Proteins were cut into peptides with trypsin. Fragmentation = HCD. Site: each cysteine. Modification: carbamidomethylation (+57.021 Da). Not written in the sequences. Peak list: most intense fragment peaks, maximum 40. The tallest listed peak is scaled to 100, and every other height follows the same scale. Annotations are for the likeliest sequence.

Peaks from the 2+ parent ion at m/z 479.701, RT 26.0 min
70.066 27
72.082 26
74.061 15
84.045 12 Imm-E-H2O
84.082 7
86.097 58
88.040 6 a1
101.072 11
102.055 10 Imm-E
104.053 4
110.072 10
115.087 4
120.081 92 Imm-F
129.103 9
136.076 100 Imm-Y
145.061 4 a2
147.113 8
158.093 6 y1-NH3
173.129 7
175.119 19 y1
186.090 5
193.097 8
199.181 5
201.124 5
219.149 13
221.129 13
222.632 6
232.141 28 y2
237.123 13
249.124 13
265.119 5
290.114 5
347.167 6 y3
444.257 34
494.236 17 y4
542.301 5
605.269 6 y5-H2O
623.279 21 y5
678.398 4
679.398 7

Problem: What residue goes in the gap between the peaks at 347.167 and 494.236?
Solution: The observed gap, 147.069, agrees with the residue mass of phenylalanine (F), 147.068.

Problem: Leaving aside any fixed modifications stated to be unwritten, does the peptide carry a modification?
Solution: Nope.

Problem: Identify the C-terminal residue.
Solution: Arginine, written R.

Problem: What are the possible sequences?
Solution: DGYEFDGR
P(correct): 99%

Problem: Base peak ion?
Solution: m/z 136.076 is assigned as Imm-Y, that is, the immonium ion of tyrosine.

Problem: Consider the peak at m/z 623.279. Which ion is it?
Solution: m/z: 623.279 | Ion: y5 | Description: the last 5 residues (EFDGR), charge 1+

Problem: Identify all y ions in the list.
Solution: y1, y2, y3, y4 and y5.

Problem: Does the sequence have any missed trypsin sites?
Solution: Missed cleavages: none.